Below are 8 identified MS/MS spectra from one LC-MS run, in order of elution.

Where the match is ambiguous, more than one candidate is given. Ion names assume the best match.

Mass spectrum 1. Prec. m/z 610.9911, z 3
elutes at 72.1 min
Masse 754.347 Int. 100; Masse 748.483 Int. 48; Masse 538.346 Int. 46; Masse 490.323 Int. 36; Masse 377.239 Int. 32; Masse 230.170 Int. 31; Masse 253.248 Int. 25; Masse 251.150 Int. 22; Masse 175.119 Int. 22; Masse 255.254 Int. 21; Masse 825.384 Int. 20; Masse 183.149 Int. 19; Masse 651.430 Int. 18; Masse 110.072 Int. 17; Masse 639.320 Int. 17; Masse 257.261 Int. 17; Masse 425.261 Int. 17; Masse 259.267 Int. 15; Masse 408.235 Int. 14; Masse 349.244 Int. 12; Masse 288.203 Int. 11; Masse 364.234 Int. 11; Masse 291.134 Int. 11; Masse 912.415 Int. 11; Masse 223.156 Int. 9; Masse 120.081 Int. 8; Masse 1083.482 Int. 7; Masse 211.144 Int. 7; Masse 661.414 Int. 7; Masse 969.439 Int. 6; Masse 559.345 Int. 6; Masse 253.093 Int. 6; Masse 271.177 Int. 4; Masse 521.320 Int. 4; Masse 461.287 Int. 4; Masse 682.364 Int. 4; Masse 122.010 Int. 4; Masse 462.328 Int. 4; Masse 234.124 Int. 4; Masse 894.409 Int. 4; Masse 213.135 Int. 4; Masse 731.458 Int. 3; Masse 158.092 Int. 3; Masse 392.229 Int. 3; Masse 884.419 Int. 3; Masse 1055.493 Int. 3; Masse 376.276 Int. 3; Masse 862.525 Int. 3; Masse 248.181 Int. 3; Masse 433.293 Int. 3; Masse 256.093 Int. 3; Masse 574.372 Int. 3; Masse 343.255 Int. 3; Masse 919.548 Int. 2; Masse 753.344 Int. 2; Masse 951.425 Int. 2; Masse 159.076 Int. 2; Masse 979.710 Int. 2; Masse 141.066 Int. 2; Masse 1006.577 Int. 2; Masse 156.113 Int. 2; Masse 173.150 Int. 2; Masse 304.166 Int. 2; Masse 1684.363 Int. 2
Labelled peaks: y1 +R = 175.119, y2 +L = 288.203, y3 +H = 425.261, y3²⁺ = 213.135, y4 +L = 538.346, y5 +I = 651.430, y6 +P = 748.483, y7 +N = 862.525, y8 +G = 919.548, y9 +S = 1006.577, b1 +[+229.1629]-F = 377.239, b2 +L = 490.323, b3 +C[+45.9877] = 639.320, b4 +D = 754.347, b5 +A = 825.384, b6 +S = 912.415, b7 +G = 969.439, b8 +N = 1083.482, y1-NH3 = 158.092, y2-NH3 = 271.177, y3-NH3 = 408.235, y4-NH3 = 521.320, y6-NH3 = 731.458, b6-H2O = 894.409, b7-H2O = 951.425, a1 = 349.244, a2 = 462.328, a6 = 884.419, internal-AS-H2O = 141.066, internal-AS = 159.076, internal-PI-CO = 183.149, internal-PI = 211.144, internal-LH-CO = 223.156, internal-LH = 251.150, internal-ILH = 364.234, internal-PILH = 461.287, internal-PILHL = 574.372, immonium H = 110.072, immonium F = 120.081, whole tag = 230.170
Peptide matches:
1. [+229.1629]-FLC[+45.9877]DASGNPILHLR - strong

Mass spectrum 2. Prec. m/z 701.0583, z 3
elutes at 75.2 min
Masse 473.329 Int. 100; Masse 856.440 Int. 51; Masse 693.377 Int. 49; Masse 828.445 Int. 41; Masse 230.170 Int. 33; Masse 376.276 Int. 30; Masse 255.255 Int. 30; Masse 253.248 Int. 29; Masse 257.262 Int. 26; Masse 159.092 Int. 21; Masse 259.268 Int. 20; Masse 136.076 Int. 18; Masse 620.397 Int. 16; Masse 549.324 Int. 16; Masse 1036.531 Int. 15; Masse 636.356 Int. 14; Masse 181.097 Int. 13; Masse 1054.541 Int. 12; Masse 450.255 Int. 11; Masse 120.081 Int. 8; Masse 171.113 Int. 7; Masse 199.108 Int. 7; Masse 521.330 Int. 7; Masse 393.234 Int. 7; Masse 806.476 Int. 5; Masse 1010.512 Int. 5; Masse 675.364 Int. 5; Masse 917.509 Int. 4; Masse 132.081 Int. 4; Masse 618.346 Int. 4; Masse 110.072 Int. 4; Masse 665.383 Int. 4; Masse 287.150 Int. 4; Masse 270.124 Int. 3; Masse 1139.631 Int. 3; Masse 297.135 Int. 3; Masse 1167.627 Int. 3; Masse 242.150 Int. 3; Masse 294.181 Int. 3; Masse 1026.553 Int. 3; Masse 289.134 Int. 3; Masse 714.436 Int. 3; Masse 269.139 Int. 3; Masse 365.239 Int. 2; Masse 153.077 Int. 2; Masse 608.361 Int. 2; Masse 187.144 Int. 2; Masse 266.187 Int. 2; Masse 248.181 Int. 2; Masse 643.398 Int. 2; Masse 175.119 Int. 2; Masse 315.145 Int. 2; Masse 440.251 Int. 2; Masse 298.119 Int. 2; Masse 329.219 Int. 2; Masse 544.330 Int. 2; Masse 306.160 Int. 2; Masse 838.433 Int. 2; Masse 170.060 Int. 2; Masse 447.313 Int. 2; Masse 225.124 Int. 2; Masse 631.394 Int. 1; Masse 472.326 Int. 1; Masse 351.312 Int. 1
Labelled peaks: y1 +K[+229.1629] = 376.276, y2 +P = 473.329, y3 +F = 620.397, y4 +W = 806.476, b1 +[+229.1629]-Y = 393.234, b2 +G = 450.255, b3 +V = 549.324, b4 +S = 636.356, b5 +G = 693.377, b6 +Y = 856.440, b8 +PT = 1054.541, b9 +I = 1167.627, y5-NH3 = 917.509, b4-H2O = 618.346, b5-H2O = 675.364, b6-H2O = 838.433, b8-H2O = 1036.531, a1 = 365.239, a3 = 521.330, a4 = 608.361, a5 = 665.383, a6 = 828.445, a8 = 1026.553, a9 = 1139.631, internal-PT-CO = 171.113, internal-PT-H2O = 181.097, internal-PT = 199.108, internal-IQ = 242.150, internal-QW-CO = 287.150, internal-QW = 315.145, internal-PTIQ = 440.251, immonium F = 120.081, immonium Y = 136.076, immonium W = 159.092, whole tag = 230.170
Peptide matches:
1. [+229.1629]-YGVSGYPTIQWFPK[+229.1629] - very strong
Molecular formula: C97[13C]8H151N19[15N]2O24

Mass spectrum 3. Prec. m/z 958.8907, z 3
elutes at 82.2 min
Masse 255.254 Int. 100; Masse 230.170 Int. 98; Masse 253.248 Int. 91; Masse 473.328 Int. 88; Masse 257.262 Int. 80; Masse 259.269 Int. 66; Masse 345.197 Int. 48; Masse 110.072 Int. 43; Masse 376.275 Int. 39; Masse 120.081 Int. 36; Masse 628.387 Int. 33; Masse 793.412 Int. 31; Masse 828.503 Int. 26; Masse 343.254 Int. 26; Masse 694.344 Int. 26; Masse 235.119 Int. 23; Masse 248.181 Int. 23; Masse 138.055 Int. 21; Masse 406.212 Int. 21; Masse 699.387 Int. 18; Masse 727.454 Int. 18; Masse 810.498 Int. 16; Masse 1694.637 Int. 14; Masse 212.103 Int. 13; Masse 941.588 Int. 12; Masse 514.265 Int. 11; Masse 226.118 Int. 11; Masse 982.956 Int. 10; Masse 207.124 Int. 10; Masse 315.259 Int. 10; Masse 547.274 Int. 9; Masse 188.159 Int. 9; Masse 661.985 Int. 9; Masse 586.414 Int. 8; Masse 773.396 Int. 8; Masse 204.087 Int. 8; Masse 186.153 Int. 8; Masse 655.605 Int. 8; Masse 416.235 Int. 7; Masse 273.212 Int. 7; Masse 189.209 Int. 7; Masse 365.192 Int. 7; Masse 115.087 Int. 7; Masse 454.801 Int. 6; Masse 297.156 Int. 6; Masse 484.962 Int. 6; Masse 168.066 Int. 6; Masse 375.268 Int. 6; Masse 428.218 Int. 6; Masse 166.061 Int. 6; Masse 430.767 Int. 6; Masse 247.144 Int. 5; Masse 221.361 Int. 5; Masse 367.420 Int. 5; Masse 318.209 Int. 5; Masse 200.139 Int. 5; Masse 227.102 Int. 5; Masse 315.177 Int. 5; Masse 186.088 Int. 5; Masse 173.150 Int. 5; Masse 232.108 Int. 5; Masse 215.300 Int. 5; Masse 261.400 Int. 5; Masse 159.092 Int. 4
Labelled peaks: y1 +K[+229.1629] = 376.275, y2 +P = 473.328, y3 +L = 586.414, b1 +[+229.1629]-L = 343.254, b4 +LGD = 628.387, b5 +V = 727.454, b6 +T = 828.503, b7 +I = 941.588, b6-H2O = 810.498, a1 = 315.259, internal-NIH = 365.192, immonium H = 110.072, whole tag = 230.170
Peptide matches:
1. [+229.1629]-LLGDVTIADGGVM[+15.9949]PNIHNLLLPK[+229.1629] - strong
Molecular formula: C124[13C]8H222N30[15N]2O36S

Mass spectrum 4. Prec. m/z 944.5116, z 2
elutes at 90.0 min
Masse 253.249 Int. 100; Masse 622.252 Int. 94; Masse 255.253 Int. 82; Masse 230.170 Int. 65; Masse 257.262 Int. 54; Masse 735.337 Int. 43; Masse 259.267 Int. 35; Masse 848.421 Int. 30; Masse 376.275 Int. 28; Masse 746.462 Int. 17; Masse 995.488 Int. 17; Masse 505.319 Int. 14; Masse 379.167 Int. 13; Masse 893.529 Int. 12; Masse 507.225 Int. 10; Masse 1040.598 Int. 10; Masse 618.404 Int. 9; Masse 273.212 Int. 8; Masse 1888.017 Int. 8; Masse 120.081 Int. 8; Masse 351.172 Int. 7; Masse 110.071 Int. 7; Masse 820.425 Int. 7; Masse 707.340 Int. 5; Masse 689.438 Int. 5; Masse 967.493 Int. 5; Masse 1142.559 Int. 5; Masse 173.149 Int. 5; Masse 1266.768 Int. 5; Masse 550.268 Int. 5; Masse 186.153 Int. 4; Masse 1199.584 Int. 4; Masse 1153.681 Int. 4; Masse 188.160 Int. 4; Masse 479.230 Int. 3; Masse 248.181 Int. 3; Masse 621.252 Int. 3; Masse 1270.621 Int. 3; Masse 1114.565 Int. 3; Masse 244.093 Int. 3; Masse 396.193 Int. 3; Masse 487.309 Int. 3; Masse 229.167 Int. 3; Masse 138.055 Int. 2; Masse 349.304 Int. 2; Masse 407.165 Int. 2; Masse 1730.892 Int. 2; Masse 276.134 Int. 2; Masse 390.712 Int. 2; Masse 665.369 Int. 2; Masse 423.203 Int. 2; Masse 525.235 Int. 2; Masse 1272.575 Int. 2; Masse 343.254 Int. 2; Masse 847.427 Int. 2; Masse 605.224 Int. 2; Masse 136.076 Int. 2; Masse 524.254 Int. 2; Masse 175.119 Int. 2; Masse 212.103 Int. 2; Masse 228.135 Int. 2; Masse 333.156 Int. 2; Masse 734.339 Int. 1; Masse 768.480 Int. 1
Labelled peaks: y1 +K[+229.1629] = 376.275, y2 +E = 505.319, y3 +L = 618.404, y4 +A = 689.438, y5 +G = 746.462, y6 +F = 893.529, y7 +F = 1040.598, y8 +L = 1153.681, y9 +L = 1266.768, b1 +[+229.1629]-C[+45.9877] = 379.167, b2 +Q = 507.225, b3 +D = 622.252, b4 +L = 735.337, b5 +L = 848.421, b6 +F = 995.488, b7 +F = 1142.559, b8 +G = 1199.584, b9 +A = 1270.621, y2-H2O = 487.309, b3-NH3 = 605.224, a1 = 351.172, a2 = 479.230, a4 = 707.340, a5 = 820.425, a6 = 967.493, a7 = 1114.565, precursor = 1888.017, internal-QD = 244.093, internal-FGA = 276.134, internal-FFGA = 423.203, immonium F = 120.081, whole tag = 230.170
Peptide matches:
1. [+229.1629]-C[+45.9877]QDLLFFGALEK[+229.1629] - strong

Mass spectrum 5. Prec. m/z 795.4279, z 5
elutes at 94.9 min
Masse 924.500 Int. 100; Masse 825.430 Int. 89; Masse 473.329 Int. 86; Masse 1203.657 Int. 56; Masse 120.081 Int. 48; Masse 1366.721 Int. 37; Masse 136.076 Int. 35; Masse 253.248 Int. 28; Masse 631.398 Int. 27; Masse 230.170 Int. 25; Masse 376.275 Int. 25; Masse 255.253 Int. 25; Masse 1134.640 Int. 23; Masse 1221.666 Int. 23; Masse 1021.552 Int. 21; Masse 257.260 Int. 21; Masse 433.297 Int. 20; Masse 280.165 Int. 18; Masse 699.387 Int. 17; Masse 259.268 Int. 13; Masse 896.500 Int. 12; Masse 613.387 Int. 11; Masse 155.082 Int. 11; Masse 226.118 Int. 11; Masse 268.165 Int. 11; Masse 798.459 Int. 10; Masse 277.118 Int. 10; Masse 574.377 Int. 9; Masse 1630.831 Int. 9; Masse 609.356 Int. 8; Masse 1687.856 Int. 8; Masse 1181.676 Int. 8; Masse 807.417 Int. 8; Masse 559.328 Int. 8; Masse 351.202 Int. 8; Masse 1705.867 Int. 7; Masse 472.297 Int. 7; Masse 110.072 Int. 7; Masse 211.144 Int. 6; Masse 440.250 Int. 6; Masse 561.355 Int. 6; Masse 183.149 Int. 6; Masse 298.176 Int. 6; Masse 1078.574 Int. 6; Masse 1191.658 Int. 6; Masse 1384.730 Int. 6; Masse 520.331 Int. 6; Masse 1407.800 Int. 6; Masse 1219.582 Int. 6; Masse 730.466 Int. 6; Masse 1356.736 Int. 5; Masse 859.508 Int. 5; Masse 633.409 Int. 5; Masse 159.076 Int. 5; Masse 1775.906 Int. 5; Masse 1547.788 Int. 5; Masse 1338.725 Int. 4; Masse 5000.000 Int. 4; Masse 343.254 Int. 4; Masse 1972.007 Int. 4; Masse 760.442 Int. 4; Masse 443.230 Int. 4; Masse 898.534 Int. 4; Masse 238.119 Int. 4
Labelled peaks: y1 +K[+229.1629] = 376.275, y2 +P = 473.329, y3 +T = 574.377, y4 +G = 631.398, y5 +V = 730.466, y6 +E = 859.508, b1 +[+229.1629]-I = 343.254, b2 +E = 472.297, b3 +H = 609.356, b5 +TD = 825.430, b6 +V = 924.500, b7 +P = 1021.552, b8 +L = 1134.640, b9 +S = 1221.666, b10 +Y = 1384.730, b11 +Y = 1547.788, b13 +TG = 1705.867, y4-H2O = 613.387, b5-H2O = 807.417, b9-H2O = 1203.657, b10-H2O = 1366.721, b12-H2O = 1630.831, b13-H2O = 1687.856, a6 = 896.500, a10 = 1356.736, internal-PG = 155.082, internal-TG = 159.076, internal-PL-CO = 183.149, internal-PL = 211.144, internal-PGL = 268.165, internal-FE = 277.118, internal-PLS-H2O = 280.165, internal-PLS = 298.176, internal-PGLTA = 440.250, immonium H = 110.072, immonium F = 120.081, immonium Y = 136.076, whole tag = 230.170
Peptide matches:
1. [+229.1629]-IEHTDVPLSYYTGILGTPGLTAYAGFFEVGTPK[+229.1629] - very strong
Molecular formula: C181[13C]8H284N38[15N]2O53

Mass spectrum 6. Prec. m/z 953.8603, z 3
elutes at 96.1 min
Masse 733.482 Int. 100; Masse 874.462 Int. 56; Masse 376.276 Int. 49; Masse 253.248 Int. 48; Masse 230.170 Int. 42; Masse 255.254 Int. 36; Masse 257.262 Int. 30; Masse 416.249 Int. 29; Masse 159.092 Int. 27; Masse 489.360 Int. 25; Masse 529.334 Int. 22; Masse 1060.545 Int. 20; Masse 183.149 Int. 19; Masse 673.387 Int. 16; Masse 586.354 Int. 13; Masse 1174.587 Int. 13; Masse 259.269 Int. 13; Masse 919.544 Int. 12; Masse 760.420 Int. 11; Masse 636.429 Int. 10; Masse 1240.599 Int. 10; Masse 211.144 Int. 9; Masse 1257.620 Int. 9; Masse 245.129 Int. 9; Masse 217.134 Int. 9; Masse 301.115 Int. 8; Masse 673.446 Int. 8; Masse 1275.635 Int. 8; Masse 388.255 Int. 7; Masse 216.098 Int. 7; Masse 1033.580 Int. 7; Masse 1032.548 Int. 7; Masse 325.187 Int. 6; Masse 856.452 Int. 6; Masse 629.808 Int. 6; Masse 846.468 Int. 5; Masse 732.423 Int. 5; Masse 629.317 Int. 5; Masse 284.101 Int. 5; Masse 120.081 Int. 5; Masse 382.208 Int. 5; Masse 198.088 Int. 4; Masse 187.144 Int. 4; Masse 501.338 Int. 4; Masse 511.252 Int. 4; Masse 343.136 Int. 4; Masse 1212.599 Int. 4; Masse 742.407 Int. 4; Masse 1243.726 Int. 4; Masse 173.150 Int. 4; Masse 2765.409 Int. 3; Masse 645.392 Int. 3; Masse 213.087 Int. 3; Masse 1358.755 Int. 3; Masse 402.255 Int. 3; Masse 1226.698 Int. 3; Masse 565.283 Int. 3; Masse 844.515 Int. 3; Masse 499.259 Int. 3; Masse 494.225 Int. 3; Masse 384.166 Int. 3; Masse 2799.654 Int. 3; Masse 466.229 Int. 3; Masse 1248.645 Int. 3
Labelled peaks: y1 +K[+229.1629] = 376.276, y2 +I = 489.360, y3 +F = 636.429, y4 +P = 733.482, y6 +GE = 919.544, y7 +N = 1033.580, y9 +PL = 1243.726, y10 +D = 1358.755, b1 +[+229.1629]-W = 416.249, b2 +I = 529.334, b3 +G = 586.354, b4 +S = 673.387, b5 +S = 760.420, b6 +N = 874.462, b7 +W = 1060.545, b8 +N = 1174.587, b9 +T = 1275.635, y5-H2O = 844.515, y9-NH3 = 1226.698, b5-H2O = 742.407, b6-H2O = 856.452, b9-H2O = 1257.620, a1 = 388.255, a2 = 501.338, a4 = 645.392, a5 = 732.423, a6 = 846.468, a7 = 1032.548, internal-PL-CO = 183.149, internal-NT-H2O = 198.088, internal-PL = 211.144, internal-DP = 213.087, internal-NT = 216.098, internal-PF-CO = 217.134, internal-PF = 245.129, internal-NGE = 301.115, internal-PLN = 325.187, internal-PLNG = 382.208, internal-PLNGE = 511.252, immonium F = 120.081, immonium W = 159.092, whole tag = 230.170
Peptide matches:
1. [+229.1629]-WIGSSNWNTILDPLNGEPFIK[+229.1629] - strong
Molecular formula: C128[13C]8H205N29[15N]2O36

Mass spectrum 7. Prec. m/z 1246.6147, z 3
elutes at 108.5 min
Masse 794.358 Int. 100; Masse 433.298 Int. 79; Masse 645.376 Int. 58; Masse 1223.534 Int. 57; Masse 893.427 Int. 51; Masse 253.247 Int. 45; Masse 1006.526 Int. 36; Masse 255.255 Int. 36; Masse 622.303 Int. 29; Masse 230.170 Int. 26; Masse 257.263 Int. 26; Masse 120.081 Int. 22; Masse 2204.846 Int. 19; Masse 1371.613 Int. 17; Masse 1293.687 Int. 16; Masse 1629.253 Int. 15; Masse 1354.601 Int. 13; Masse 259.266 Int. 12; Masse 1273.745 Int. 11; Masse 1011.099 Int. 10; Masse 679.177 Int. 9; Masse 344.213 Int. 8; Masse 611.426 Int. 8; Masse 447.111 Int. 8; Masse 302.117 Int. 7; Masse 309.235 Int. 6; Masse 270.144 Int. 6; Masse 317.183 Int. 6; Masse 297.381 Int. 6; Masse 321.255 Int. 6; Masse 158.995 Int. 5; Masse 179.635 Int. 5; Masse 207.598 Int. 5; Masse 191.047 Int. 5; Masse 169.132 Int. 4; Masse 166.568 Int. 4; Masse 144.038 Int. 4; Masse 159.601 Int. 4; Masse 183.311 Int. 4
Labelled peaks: y2 +GK[+229.1629] = 433.298, y4 +PD = 645.376, y7 +LVC[+45.9877] = 1006.526, b1 +[+229.1629]-N = 344.213, b3 +YD = 622.303, b5 +GD = 794.358, b6 +V = 893.427, b9 +QSD = 1223.534, immonium F = 120.081, whole tag = 230.170
Peptide matches:
1. [+229.1629]-NYDGDVQSDFLAQGFGSLGLMTSVLVC[+45.9877]PDGK[+229.1629] - strong

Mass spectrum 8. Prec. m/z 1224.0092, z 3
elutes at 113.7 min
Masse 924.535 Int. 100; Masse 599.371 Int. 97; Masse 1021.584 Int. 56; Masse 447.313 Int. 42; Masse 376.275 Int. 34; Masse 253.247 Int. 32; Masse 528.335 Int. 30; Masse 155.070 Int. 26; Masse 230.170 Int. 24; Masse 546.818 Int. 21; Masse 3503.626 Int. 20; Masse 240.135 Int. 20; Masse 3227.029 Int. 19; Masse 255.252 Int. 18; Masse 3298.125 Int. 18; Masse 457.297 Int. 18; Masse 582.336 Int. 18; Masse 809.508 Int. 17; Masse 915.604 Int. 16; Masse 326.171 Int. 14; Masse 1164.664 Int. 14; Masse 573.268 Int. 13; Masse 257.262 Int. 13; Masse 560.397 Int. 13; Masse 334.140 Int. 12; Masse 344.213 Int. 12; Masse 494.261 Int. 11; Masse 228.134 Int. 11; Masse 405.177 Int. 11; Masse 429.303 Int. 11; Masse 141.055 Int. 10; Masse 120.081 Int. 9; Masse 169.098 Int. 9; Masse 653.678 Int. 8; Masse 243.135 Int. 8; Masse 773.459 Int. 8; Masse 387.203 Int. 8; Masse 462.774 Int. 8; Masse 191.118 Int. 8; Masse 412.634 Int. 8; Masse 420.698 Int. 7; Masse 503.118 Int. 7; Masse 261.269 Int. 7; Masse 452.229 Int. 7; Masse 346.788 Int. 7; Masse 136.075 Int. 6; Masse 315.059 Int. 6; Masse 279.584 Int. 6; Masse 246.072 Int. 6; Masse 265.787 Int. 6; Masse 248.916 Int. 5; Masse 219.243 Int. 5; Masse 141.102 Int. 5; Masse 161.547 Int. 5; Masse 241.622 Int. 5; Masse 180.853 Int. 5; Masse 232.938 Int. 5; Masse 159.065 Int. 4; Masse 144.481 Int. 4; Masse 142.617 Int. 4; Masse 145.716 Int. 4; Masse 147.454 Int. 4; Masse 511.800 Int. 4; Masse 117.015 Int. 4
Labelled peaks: y1 +K[+229.1629] = 376.275, y2 +A = 447.313, y3 +I = 560.397, y6 +LEL = 915.604, b1 +[+229.1629]-N = 344.213, b2 +I = 457.297, b3 +A = 528.335, b4 +A = 599.371, b6 +PL = 809.508, b7 +D = 924.535, b8 +P = 1021.584, a2 = 429.303, internal-AP-CO = 141.102, internal-AP = 169.098, internal-VQ = 228.134, internal-AAP = 240.135, internal-LE = 243.135, internal-PLD = 326.171, internal-FAD = 334.140, internal-PAAF = 387.203, internal-AFAD = 405.177, internal-PLDPA = 494.261, internal-PAAFAD = 573.268, immonium F = 120.081, immonium Y = 136.075, whole tag = 230.170
Peptide matches:
1. [+229.1629]-NIAAPLDPAAFADAVVQIYLDNAGDLELIAK[+229.1629] - strong
Molecular formula: C162[13C]8H271N37[15N]2O50

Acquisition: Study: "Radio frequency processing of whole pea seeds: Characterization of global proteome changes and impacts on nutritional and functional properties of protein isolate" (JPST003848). The sample was prepared from Lathyrus oleraceus subsp. oleraceus. Sample details: material: seed protein isolate. The proteins underwent trypsin digestion. Spectrometer: Q Exactive.